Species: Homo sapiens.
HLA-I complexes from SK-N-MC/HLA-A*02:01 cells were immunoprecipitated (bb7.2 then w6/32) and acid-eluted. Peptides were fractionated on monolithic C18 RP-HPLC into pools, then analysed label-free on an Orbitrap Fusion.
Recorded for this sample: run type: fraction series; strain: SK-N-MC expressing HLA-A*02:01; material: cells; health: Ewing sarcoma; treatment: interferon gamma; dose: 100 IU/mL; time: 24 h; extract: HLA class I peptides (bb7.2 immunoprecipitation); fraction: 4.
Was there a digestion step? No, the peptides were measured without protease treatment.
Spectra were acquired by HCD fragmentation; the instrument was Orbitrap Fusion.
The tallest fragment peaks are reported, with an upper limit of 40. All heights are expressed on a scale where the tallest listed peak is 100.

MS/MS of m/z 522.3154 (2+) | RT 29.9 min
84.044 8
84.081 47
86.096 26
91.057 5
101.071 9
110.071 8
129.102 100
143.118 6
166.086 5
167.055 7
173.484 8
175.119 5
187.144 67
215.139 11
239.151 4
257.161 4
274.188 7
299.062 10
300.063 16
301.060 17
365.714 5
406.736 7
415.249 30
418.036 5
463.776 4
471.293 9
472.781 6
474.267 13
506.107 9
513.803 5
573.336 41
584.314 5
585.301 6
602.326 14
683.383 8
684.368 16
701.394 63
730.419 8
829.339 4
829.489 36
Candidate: TLKQGIERV, 99%
Mods: none; Theoretical neutral mass: 1042.6135 Da; Cleavages seen: 5 of 8; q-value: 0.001; From protein: Superkiller complex protein 2 (SKIC2, Q15477); Residues: 1130-1138; Precursor neutral mass: 1042.616 Da; Residues the ladder does not order: T1-L2, G5-E7
Labelled peaks:
84.044 8 Imm-E-18
84.081 47 Imm-K-17
86.096 26 Imm-L/I
91.057 5 none
101.071 9 Imm-Q
110.071 8 none
129.102 100 none
143.118 6 none
166.086 5 none
167.055 7 none
173.484 8 none
175.119 5 none
187.144 67 a2
215.139 11 b2
239.151 4 none
257.161 4 y2-17
274.188 7 y2
299.062 10 none
300.063 16 none
301.060 17 none
365.714 5 none
406.736 7 y7-17^2
415.249 30 y7^2
418.036 5 none
463.776 4 b8^2
471.293 9 b4
472.781 6 none
474.267 13 none
506.107 9 none
513.803 5 parent-17^2
573.336 41 y5
584.314 5 none
585.301 6 none
602.326 14 none
683.383 8 y6-18
684.368 16 y6-17
701.394 63 y6
730.419 8 none
829.339 4 none
829.489 36 y7